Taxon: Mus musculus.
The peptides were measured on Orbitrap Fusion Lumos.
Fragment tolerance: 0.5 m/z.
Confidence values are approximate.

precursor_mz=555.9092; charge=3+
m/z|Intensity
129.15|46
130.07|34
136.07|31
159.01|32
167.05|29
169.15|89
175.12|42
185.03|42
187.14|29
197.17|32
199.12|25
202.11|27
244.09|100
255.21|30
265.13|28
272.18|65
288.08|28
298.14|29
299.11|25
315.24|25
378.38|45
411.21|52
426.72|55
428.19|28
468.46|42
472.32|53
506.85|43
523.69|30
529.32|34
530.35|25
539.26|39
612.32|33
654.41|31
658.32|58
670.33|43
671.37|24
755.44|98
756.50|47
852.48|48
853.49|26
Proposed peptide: SNDTSQT[Phospho]PPGETVPR
How sure: 0.60
Alternatives: SNDTS[Phospho]QTPPGETVPR, probability 0.20; SNDT[Phospho]SQTPPGETVPR, probability 0.20
Positional isomers that this scan does not fully resolve.
Species: Mus musculus; Observed mass: 1664.706 Da
Fragment annotation (top candidate): 175.12 is y1, 202.11 is b2, 272.18 is y2, 378.38 is y7(2+), 426.72 is y8(2+), 468.46 is y9-98(2+), 472.32 is y4, 523.69 is precursor-98(3+), 658.32 is y6, 755.44 is y7, 756.50 is y7 iso1, 852.48 is y8, 853.49 is y8 iso1